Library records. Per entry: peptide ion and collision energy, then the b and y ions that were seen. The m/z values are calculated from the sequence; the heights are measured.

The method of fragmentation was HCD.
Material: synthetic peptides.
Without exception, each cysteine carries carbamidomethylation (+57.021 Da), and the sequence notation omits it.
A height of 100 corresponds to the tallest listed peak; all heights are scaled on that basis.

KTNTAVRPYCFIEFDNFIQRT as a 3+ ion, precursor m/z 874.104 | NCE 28
(1246.605 100) "y_20^2", (1196.081 83) "y_19^2", (790.898 58) "b_13^2"
(669.835 54) "b_11^2", (1040.516 53) "y_8", (778.421 48) "y_6"
(726.377 44) "b_12^2", (1169.559 43) "y_9", (1053.017 40) "y_16^2"
(1088.536 35) "y_17^2", (1139.060 29) "y_18^2", (921.946 28) "b_15^2"
(893.448 26) "y_7", (517.309 20) "y_4", (1052.501 18) "b_17^2"
(404.225 17) "y_3", (1003.483 15) "y_15^2", (230.150 14) "b_2"
(864.432 14) "b_14^2", (664.378 13) "y_5", (978.967 12) "b_16^2"
(120.066 11) "y_1", (276.167 11) "y_2", (596.301 11) "b_10^2"
(1282.643 11) "y_10", (771.447 8) "b_7", (615.346 7) "b_6"
(516.278 6) "b_5"

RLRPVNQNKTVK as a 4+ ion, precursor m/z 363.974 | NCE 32
(368.732 100) "b_6^2", (147.113 80) "y_1", (489.783 43) "b_8^2"
(347.229 35) "y_3", (432.762 35) "b_7^2", (246.181 34) "y_2"
(213.650 33) "b_3^2", (553.831 28) "b_9^2", (311.711 25) "b_5^2"
(270.192 18) "b_2", (403.239 11) "b_10^3", (475.324 11) "y_4"
(262.177 6) "b_4^2", (736.458 6) "b_6", (197.127 5) "y_5^3"

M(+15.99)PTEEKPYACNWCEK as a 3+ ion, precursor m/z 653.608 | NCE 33
(1227.492 100) "y_9", (967.376 65) "y_7", (896.339 61) "y_6"
(245.095 48) "b_2", (147.113 47) "y_1", (736.308 45) "y_5"
(436.186 44) "y_3", (614.250 41) "y_9^2", (622.265 41) "y_4"
(857.864 41) "y_13^2", (906.390 29) "y_14^2", (678.297 27) "y_10^2"
(1130.439 27) "y_8", (276.155 16) "y_2", (807.340 16) "y_12^2"
(742.818 9) "y_11^2", (448.673 6) "y_6^2", (612.257 6) "b_10^2"
(992.439 5) "b_8", (475.186 4) "b_4", (532.242 4) "b_9^2"
(732.323 4) "b_6", (1063.476 4) "b_9", (1355.587 4) "y_10"

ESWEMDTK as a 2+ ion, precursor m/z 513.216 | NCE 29
(623.271 100) "y_5", (248.160 93) "y_2", (494.228 86) "y_4"
(809.350 53) "y_6", (363.187 40) "y_3", (147.113 19) "y_1"
(896.382 12) "y_7", (405.179 11) "y_6^2", (217.082 10) "b_2"
(403.161 3) "b_3", (448.695 1) "y_7^2", (532.204 1) "b_4"

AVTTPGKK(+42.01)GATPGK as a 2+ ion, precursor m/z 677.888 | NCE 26
(982.568 100) "y_10", (301.187 85) "y_3", (491.788 69) "y_10^2"
(592.835 64) "y_12^2", (1054.589 44) "b_11", (542.311 30) "y_11^2"
(171.113 18) "b_2", (1083.616 16) "y_11", (1184.663 14) "y_12"
(272.160 13) "b_3", (642.370 9) "y_13^2", (373.208 8) "b_4"
(402.235 8) "y_4", (530.293 6) "y_6", (700.399 6) "y_7"
(825.483 6) "b_8", (885.515 6) "y_9", (147.113 5) "y_1"
(953.541 5) "b_10", (204.134 4) "y_2", (1208.663 4) "b_13"
(328.192 2) "b_7^2", (655.377 1) "b_7", (828.494 1) "y_8"

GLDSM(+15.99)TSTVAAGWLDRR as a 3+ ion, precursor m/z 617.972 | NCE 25
(841.402 100) "y_15^2", (783.888 38) "y_14^2", (666.855 31) "y_12^2"
(740.372 16) "y_13^2", (616.331 14) "y_11^2", (171.113 13) "b_2"
(286.140 8) "b_3", (572.815 4) "y_10^2", (166.114 3) "y_2^2"
(331.220 2) "y_2", (373.172 2) "b_4"

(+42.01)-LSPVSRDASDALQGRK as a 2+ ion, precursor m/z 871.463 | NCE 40
(1070.511 100) "b_10", (672.415 67) "y_6", (798.410 28) "b_15^2"
(797.415 24) "b_7", (1141.548 24) "b_11", (945.511 22) "y_9"
(147.113 16) "y_1", (1060.538 16) "y_10", (1254.632 13) "b_12"
(682.388 9) "b_6", (874.474 9) "y_8", (360.235 8) "y_3"
(243.134 7) "b_2", (340.187 7) "b_3", (488.294 6) "y_4"
(601.378 6) "y_5", (750.400 6) "y_14^2", (787.442 6) "y_7"
(955.484 6) "b_9", (439.255 5) "b_4", (1382.691 5) "b_13"
(303.214 4) "y_2", (1439.713 4) "b_14", (868.452 3) "b_8"
(571.278 2) "b_11^2", (608.823 2) "y_11^2", (652.339 2) "y_12^2"

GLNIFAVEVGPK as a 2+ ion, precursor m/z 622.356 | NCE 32
(846.472 100) "y_8", (285.156 62) "b_3", (699.404 48) "y_7"
(301.187 23) "y_3", (171.113 19) "b_2", (628.366 18) "y_6"
(400.255 15) "y_4", (959.556 14) "y_9", (529.298 12) "y_5"
(398.240 8) "b_4", (244.166 7) "y_2", (1073.599 7) "y_10"
(545.308 2) "b_5", (616.345 1) "b_6"

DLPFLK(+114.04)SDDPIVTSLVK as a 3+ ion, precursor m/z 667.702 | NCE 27
(886.993 100) "y_15^2", (646.413 59) "y_6", (428.779 47) "y_8^2"
(856.550 26) "y_8", (547.345 24) "y_5", (229.118 19) "b_2"
(759.497 14) "y_7", (708.391 13) "y_12^2", (764.933 12) "y_13^2"
(838.467 8) "y_14^2", (1173.636 8) "y_11", (446.297 6) "y_4"
(486.292 5) "y_9^2", (147.113 4) "y_1", (326.171 4) "b_3"
(586.324 4) "b_5", (971.577 4) "y_9", (246.181 3) "y_2"
(473.239 3) "b_4", (1086.604 3) "y_10", (1145.547 3) "b_9"
(323.710 2) "y_6^2", (359.265 2) "y_3", (828.461 2) "b_6"
(587.322 1) "y_11^2", (1030.520 1) "b_8", (1415.774 1) "y_12"

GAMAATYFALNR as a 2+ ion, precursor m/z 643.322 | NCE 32
(884.462 100) "y_7", (955.500 97) "y_8", (783.415 62) "y_6"
(620.352 56) "y_5", (1026.537 56) "y_9", (260.106 42) "b_3"
(473.283 26) "y_4", (331.143 22) "b_4", (175.119 11) "y_1"
(289.162 11) "y_2", (402.246 11) "y_3", (402.181 7) "b_5"
(1157.577 6) "y_10", (129.066 3) "b_2", (503.228 3) "b_6"

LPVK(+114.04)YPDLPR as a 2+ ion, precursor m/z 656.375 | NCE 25
(599.833 100) "y_9^2", (760.399 35) "y_6", (597.336 31) "y_5"
(385.256 24) "y_3", (1002.537 23) "y_7", (552.350 19) "b_4"
(715.414 17) "b_5", (927.493 16) "b_7", (1101.605 15) "y_8"
(211.144 11) "b_2", (551.306 10) "y_8^2", (310.213 7) "b_3"
(272.172 5) "y_2", (501.772 5) "y_7^2", (1040.578 5) "b_8"
(1198.658 3) "y_9", (175.119 2) "y_1"